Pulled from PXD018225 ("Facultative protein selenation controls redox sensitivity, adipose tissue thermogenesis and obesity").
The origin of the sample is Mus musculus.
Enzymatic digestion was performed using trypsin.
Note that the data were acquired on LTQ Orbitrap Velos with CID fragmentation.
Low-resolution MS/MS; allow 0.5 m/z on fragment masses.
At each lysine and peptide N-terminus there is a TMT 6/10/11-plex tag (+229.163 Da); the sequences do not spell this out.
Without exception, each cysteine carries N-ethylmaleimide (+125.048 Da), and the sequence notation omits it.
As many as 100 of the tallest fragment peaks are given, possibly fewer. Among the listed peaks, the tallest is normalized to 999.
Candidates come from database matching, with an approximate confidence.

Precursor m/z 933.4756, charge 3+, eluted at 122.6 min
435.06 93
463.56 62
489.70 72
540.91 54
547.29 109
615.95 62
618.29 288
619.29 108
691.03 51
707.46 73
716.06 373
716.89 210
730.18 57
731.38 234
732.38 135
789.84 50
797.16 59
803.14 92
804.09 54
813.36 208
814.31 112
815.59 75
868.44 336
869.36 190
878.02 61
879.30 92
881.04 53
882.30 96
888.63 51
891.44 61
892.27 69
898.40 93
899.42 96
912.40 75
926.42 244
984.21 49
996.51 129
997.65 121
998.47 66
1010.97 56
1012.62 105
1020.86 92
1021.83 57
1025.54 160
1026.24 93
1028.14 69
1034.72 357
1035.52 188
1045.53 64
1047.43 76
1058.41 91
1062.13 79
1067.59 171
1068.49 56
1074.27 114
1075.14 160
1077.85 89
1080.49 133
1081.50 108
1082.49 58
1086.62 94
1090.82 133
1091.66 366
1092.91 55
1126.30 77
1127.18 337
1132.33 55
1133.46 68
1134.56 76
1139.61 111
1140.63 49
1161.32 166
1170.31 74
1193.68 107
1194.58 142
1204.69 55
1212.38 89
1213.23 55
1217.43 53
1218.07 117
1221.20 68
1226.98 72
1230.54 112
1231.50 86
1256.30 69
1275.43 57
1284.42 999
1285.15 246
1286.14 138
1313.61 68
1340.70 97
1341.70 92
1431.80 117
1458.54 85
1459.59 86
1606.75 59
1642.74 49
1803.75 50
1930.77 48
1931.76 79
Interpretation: QVCQLPGLFCYAQHIASIDGR
P(correct): 0.99
Modified residues: only the fixed ones
Elemental formula: C122[13C]4H193N32[15N]O35S2
Monoisotopic mass: 2797.3883 Da
Precursor error: +6.0 ppm
Explained intensity: 43%
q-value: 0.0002
Taxon: Mus musculus
Residues whose order the peaks leave open: V2-Q4, S17-D19, G20-R21
Peaks accounted for: y5+ (547.29) | y6+ (618.29) | y7+ (731.38) | y8+ (868.44) | y9+ (996.51) | y10+ (1067.59) | y11+ (1230.54) | y11++ (615.95) | y12+ (1458.54) | y15++ (888.63) | y20++ (1221.20) | b4+ (813.36) | b5+ (926.42) | b7+ (1080.49) | b8+ (1193.68) | b9+ (1340.70) | b14++ (1034.72) | b19++ (1284.42) | b14-H2O++ (1025.54) | b18-NH3++ or b18-H2O++ (1218.07) | y6+ 13C (619.29) | y7+ 13C (732.38) | b4+ 13C (814.31) | y8+ 13C (869.36) | y10+ 13C (1068.49) | b7+ 13C (1081.50) | y11+ 13C (1231.50) | b9+ 13C (1341.70) | y12+ 13C (1459.59)